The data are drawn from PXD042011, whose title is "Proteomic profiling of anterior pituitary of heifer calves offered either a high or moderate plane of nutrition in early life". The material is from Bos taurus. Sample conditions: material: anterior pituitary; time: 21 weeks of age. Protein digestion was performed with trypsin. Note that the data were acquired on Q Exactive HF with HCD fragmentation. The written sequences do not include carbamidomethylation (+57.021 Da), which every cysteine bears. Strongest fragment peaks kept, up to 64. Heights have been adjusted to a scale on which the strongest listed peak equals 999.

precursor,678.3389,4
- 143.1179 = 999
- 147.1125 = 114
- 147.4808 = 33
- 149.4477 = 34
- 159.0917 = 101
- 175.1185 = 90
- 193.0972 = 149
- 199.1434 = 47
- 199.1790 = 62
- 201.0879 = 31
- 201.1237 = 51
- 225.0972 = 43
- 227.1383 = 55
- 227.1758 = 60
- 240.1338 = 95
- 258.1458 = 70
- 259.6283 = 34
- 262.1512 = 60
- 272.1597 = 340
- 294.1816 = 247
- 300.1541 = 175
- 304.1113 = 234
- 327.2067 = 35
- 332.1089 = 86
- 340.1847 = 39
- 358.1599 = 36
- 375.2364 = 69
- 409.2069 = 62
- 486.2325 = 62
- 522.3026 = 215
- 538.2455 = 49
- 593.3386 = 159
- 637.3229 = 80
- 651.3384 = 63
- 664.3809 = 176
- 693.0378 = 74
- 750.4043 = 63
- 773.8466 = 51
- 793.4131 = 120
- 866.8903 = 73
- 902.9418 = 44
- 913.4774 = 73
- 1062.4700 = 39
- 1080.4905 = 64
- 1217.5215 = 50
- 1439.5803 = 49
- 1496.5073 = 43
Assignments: 175.1185 y1 | 262.1512 y2 | 375.2364 y3 | 522.3026 y4 | 593.3386 y5 | 664.3809 y6 | 793.4131 y7 | 258.1458 b2 | 240.1338 b2-H2O | 327.2067 a3 | 340.1847 PEL internal | 358.1599 DLE internal
Top hit: EKPELSEPSHLNGPSSDLEAAFLSR, 0.90
PTMs: none
Molecular formula: C117H184N32O42
Calculated monoisotopic mass: 2709.3246 Da
Precursor error: +0.7 ppm
Share of listed intensity explained: 23%
Bonds covered: 8 of 24
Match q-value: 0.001
Protein match: non-specific serine/threonine protein kinase (WNK1, E1BN63)
Protein's organism: Bos taurus
Precursor neutral mass: 2709.326 Da
Order taken from the database: E1-K2, P3-L18